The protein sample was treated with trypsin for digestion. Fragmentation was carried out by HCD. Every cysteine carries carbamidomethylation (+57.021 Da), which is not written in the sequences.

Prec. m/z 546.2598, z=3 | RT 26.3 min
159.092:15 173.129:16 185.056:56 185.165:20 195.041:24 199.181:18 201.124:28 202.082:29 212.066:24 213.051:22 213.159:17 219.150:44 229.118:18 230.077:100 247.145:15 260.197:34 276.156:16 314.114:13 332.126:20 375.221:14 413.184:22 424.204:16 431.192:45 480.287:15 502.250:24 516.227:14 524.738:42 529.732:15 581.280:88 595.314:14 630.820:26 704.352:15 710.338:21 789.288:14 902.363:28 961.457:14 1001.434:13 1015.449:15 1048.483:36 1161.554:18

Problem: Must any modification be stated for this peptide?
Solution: No.

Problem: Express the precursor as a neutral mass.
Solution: Computed: 1635.758 Da. Method: (m/z − 1.00728) × 3.

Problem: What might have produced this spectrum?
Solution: {"DNFVLSNHDDGYIK": "99%"}

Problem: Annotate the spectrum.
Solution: 260.197 [y2], 480.287 [y4], 595.314 [y5], 710.338 [y6], 424.204 [y7++], 961.457 [y8], 1048.483 [y9], 524.738 [y9++], 1161.554 [y10], 581.280 [y10++], 630.820 [y11++], 704.352 [y12++], 230.077 [b2], 516.227 [y9-NH3++], 212.066 [b2-H2O], 213.051 [b2-NH3], 202.082 [a2], 173.129 [internal-LS-CO], 185.165 [internal-VL-CO], 201.124 [internal-LS], 213.159 [internal-VL], 219.150 [internal-FV-CO], 247.145 [internal-FV]

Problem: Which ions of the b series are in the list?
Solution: b2.

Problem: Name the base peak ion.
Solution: The m/z 230.077 peak is b2, meaning the first 2 residues (DN), charge 1+.

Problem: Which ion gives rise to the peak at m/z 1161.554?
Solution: m/z: 1161.554 | Ion: y10 | Description: the last 10 residues (LSNHDDGYIK), charge 1+